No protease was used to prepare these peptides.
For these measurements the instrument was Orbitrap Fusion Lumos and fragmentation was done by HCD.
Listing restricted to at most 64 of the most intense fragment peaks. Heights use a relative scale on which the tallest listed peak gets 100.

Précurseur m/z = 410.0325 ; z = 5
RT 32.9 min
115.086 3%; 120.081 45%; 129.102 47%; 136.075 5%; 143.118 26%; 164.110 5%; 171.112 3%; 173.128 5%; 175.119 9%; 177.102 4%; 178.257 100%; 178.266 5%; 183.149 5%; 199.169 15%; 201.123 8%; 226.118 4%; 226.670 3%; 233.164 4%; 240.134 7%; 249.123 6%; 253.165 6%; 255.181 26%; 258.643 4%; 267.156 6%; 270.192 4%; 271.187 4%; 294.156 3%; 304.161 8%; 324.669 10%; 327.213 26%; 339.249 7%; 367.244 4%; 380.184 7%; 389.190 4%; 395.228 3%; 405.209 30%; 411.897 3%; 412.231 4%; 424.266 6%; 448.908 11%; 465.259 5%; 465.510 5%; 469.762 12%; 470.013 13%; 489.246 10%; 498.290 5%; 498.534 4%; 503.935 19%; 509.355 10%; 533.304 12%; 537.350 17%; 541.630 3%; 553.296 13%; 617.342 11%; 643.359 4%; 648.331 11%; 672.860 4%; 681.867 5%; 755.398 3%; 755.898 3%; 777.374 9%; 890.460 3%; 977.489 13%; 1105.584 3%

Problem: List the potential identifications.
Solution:
1. GLRPLFEKKSLEDKTER 0.99

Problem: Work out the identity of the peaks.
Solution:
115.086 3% none; 120.081 45% F immonium; 129.102 47% none; 136.075 5% none; 143.118 26% a2; 164.110 5% b3(2+); 171.112 3% b2; 173.128 5% SL-CO internal; 175.119 9% y1; 177.102 4% none; 178.257 100% none; 178.266 5% none; 183.149 5% none; 199.169 15% none; 201.123 8% SL internal; 226.118 4% none; 226.670 3% none; 233.164 4% none; 240.134 7% none; 249.123 6% none; 253.165 6% none; 255.181 26% none; 258.643 4% y4-NH3(2+); 267.156 6% y4(2+); 270.192 4% LR internal; 271.187 4% none; 294.156 3% none; 304.161 8% y2; 324.669 10% y5(2+); 327.213 26% b3; 339.249 7% none; 367.244 4% LRP internal; 380.184 7% y6-H2O(2+); 389.190 4% y6(2+); 395.228 3% none; 405.209 30% y3; 411.897 3% y10(3+); 412.231 4% y10(3+) iso1; 424.266 6% b4; 448.908 11% none; 465.259 5% none; 465.510 5% none; 469.762 12% none; 470.013 13% none; 489.246 10% y8(2+); 498.290 5% none; 498.534 4% none; 503.935 19% y12(3+); 509.355 10% a5; 533.304 12% y4; 537.350 17% b5; 541.630 3% y13(3+); 553.296 13% y9(2+); 617.342 11% y10(2+); 643.359 4% none; 648.331 11% y5; 672.860 4% y11-H2O(2+); 681.867 5% y11(2+); 755.398 3% y12(2+); 755.898 3% y12(2+) iso1; 777.374 9% y6; 890.460 3% y7; 977.489 13% y8; 1105.584 3% y9

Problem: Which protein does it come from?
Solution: Prothrombin (F2, P00734), residues 337 to 353.

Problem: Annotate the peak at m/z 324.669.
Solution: The signal at m/z 324.669 corresponds to y5(2+), namely the last 5 residues (DKTER), charge 2+.